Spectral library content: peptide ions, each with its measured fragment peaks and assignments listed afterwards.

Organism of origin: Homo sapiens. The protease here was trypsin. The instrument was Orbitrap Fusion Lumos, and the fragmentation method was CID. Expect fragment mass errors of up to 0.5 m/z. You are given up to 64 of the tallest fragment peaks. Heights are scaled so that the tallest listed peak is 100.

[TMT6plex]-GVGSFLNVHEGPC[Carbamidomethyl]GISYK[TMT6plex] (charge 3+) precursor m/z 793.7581
376.32: 13.5 y(1) | 452.75: 5.6 | 502.47: 5.7 | 539.44: 13.3 y(2) |
540.39: 7.8 | 554.85: 5.6 | 557.11: 13.5 | 571.07: 46.5 b(9)(2+) |
611.42: 8.3 y(9)-18(2+) or y(14)-18(3+) | 621.68: 12.2 | 626.44: 52.6 y(3) | 627.43: 15.5 y(3) 13C |
635.64: 100.0 b(10)(2+) | 654.97: 8.3 b(11)-18(2+) | 664.11: 53.8 b(11)(2+) | 664.84: 6.6 |
667.95: 7.0 | 677.42: 19.5 b(5) | 678.49: 7.7 b(5) 13C | 689.11: 47.5 y(10)(2+) |
703.50: 6.2 b(12)-18(2+) | 729.82: 5.8 | 738.96: 7.8 | 739.57: 8.2 y(4) |
741.96: 7.5 | 747.21: 5.6 | 761.72: 6.2 | 762.54: 6.6 a(6) |
763.83: 5.7 | 770.08: 5.8 | 775.64: 8.4 | 778.80: 11.0 |
782.29: 11.5 | 783.18: 8.0 | 788.14: 6.4 | 821.37: 16.7 b(14)(2+) |
863.88: 15.5 | 877.38: 7.3 | 878.05: 32.5 | 904.55: 30.2 b(7) |
905.59: 17.0 b(7) 13C | 912.57: 8.2 | 921.68: 6.7 | 956.61: 6.3 y(6) |
975.74: 6.6 | 998.09: 6.4 | 1002.31: 5.7 | 1003.04: 6.0 |
1003.68: 52.1 b(8) | 1004.65: 40.7 b(8) 13C | 1005.72: 7.6 | 1053.61: 28.7 y(7) |
1054.69: 28.2 | 1076.20: 6.3 | 1110.64: 60.0 y(8) | 1111.69: 81.2 |
1112.79: 19.2 | 1113.72: 10.2 | 1140.65: 14.7 b(9) | 1141.60: 10.2 b(9) 13C |
1239.69: 23.8 y(9) | 1240.66: 19.4 y(9) 13C | 1376.75: 6.3 y(10) | 1377.82: 7.7
Confidence in the match: 0.99

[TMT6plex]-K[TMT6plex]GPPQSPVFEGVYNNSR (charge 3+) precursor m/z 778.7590
405.94: 13.2 | 428.43: 10.5 | 469.98: 35.8 y(8)(2+) | 484.05: 75.0 b(5)(2+) |
505.47: 11.6 | 513.40: 27.7 | 518.29: 12.8 | 518.94: 15.4 |
527.56: 100.0 b(6)(2+) | 545.03: 11.5 | 562.05: 9.2 | 587.48: 13.7 b(1) |
611.70: 29.7 | 625.68: 86.6 b(8)(2+) | 644.55: 11.5 b(2) | 653.38: 28.3 y(5) |
654.32: 9.0 y(5) 13C | 684.48: 21.4 | 685.35: 11.3 | 699.32: 54.2 b(9)(2+) |
746.14: 12.7 | 747.05: 40.0 | 748.27: 9.2 | 749.09: 9.7 y(13)(2+) |
750.05: 9.5 | 752.20: 20.9 | 753.35: 10.2 | 754.50: 10.3 b(10)-18(2+) |
757.75: 21.7 | 759.39: 10.1 | 761.30: 12.3 | 762.24: 9.2 |
763.46: 32.8 b(10)(2+) | 764.06: 47.8 | 767.10: 13.1 | 768.94: 8.8 |
770.28: 17.9 | 773.32: 19.8 | 792.36: 41.3 b(11)(2+) or y(7)-17 | 809.44: 58.5 y(7) |
810.44: 38.5 y(7) 13C | 827.79: 12.9 | 841.90: 40.1 b(12)(2+) | 846.36: 14.5 y(15)(2+) |
923.50: 12.7 b(13)(2+) | 938.52: 26.5 y(8) | 939.51: 23.4 | 966.67: 18.2 b(5) |
967.64: 12.6 b(5) 13C | 980.52: 19.3 b(14)(2+) | 1037.60: 11.1 | 1053.65: 32.3 b(6) |
1054.67: 14.7 b(6) 13C | 1080.78: 29.3 b(16)(2+) | 1085.52: 36.9 y(9) | 1086.56: 42.9 |
1089.37: 62.6 | 1090.37: 45.3 | 1091.09: 24.5 | 1281.68: 29.8 y(11) |
1282.70: 47.3 | 1368.74: 16.0 y(12) | 1369.73: 23.6 | 1594.77: 9.3
Confidence in the match: 0.99

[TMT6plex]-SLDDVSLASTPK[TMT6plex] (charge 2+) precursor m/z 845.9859
317.25: 8.4 b(1) | 376.27: 65.9 y(1) | 430.29: 13.2 b(2) | 473.38: 26.2 y(2) |
474.39: 11.6 | 491.32: 24.1 | 545.42: 16.0 b(3) | 546.39: 7.4 b(3) 13C |
558.39: 21.3 | 590.45: 21.2 | 660.40: 23.8 b(4) | 661.39: 27.7 y(4) |
689.40: 13.9 | 705.50: 7.0 | 719.50: 14.2 | 732.47: 18.5 y(5) |
733.44: 9.5 y(5) 13C | 759.47: 10.7 b(5) | 767.72: 9.2 | 768.91: 8.4 |
789.48: 8.6 | 790.52: 40.3 | 803.49: 24.0 | 804.53: 11.8 |
810.51: 8.9 | 814.57: 30.6 | 820.65: 8.0 | 822.62: 9.4 |
823.76: 7.4 | 824.65: 11.1 | 826.44: 28.2 | 828.53: 26.9 y(6)-17 or b(6)-18 |
829.58: 14.3 | 830.67: 9.5 | 837.77: 39.7 | 888.56: 7.3 |
889.58: 12.0 | 902.57: 29.5 | 932.58: 7.5 y(7) | 960.53: 13.0 |
973.58: 18.0 | 987.57: 11.4 | 990.66: 7.8 | 1003.63: 20.1 |
1030.61: 7.7 b(8) | 1031.67: 18.4 y(8) | 1032.68: 17.7 | 1102.67: 31.5 |
1134.67: 22.8 | 1146.76: 7.3 y(9) | 1147.70: 15.2 | 1201.70: 46.2 |
1245.71: 7.8 | 1262.74: 21.3 | 1316.70: 100.0 | 1317.69: 8.5 |
1334.80: 10.6 | 1375.82: 12.5 | 1462.85: 16.9 | 1533.87: 27.1 |
1534.87: 32.5 | 1535.82: 13.2 | 1536.89: 20.3 | 1537.86: 18.5
Confidence in the match: 0.99

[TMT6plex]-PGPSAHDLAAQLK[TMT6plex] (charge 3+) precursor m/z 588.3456
230.21: 2.3 | 300.14: 1.4 | 374.94: 2.9 | 376.29: 43.2 y(1) |
377.27: 2.5 y(1) 13C | 388.73: 8.1 b(6)(2+) | 410.27: 1.6 | 416.19: 1.1 |
437.23: 1.5 | 446.23: 54.4 b(7)(2+) | 468.47: 1.2 | 488.70: 8.8 |
489.34: 37.4 y(2) | 490.35: 2.6 y(2) 13C | 494.01: 1.3 | 502.88: 56.0 b(8)(2+) |
524.32: 2.3 | 529.26: 2.9 b(9)-18(2+) | 537.76: 1.1 | 538.38: 100.0 b(9)(2+) |
539.40: 1.4 | 562.74: 2.5 y(8)(2+) | 564.97: 3.2 b(10)-18(2+) | 567.10: 1.7 |
568.07: 1.6 | 570.36: 5.7 | 571.70: 1.5 | 573.88: 61.0 b(10)(2+) |
574.88: 1.4 | 576.63: 2.6 | 579.31: 3.6 | 582.42: 6.0 parent-18(3+) |
599.45: 1.8 | 600.41: 4.5 y(3)-17 | 616.43: 1.7 | 617.46: 33.5 y(3) |
618.42: 2.9 y(3) 13C | 623.97: 5.3 | 637.91: 70.6 b(11)(2+) | 639.31: 6.5 b(5) |
653.39: 1.5 | 671.62: 3.4 | 680.44: 4.0 | 687.53: 1.1 |
688.49: 34.7 y(4) | 689.47: 3.8 y(4) 13C | 694.48: 47.0 b(12)(2+) | 742.47: 3.0 y(5)-17 |
759.49: 22.2 y(5) | 760.42: 3.5 y(5) 13C | 767.46: 1.3 | 776.45: 3.0 b(6) |
803.48: 1.2 | 804.61: 1.2 | 872.58: 7.2 y(6) | 891.49: 1.1 b(7) |
987.66: 3.9 y(7) | 1017.57: 3.3 | 1018.69: 2.3 | 1019.68: 1.2 |
1020.71: 1.2 | 1021.58: 1.4 | 1075.56: 1.1 b(9) | 1146.57: 1.6
Confidence in the match: 0.99

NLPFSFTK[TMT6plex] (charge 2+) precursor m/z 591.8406
200.18: 2.0 a(2) | 228.16: 2.3 b(2) | 376.33: 6.7 y(1) | 463.31: 1.8 |
469.32: 4.0 y(6)-18(2+) | 470.83: 1.6 | 472.27: 1.1 b(4) | 477.39: 8.7 y(2) |
478.33: 100.0 y(6)(2+) | 479.41: 1.0 | 506.40: 4.0 | 520.41: 2.1 |
525.47: 1.1 | 535.09: 1.7 | 546.11: 2.7 | 555.95: 9.5 |
559.26: 1.7 | 559.87: 21.8 | 570.92: 3.9 | 574.17: 2.0 |
575.55: 1.3 | 580.05: 2.7 | 582.92: 7.0 parent-18(2+) | 584.32: 1.5 |
585.95: 1.1 | 624.40: 3.9 y(3) | 627.90: 2.8 | 646.45: 1.0 |
647.44: 2.7 | 664.44: 2.0 | 688.37: 2.8 b(6)-18 | 699.95: 4.1 |
706.36: 3.0 b(6) | 711.40: 3.5 y(4) | 807.45: 2.4 b(7) | 858.51: 1.5 |
955.61: 13.8 y(6)
Confidence in the match: 0.99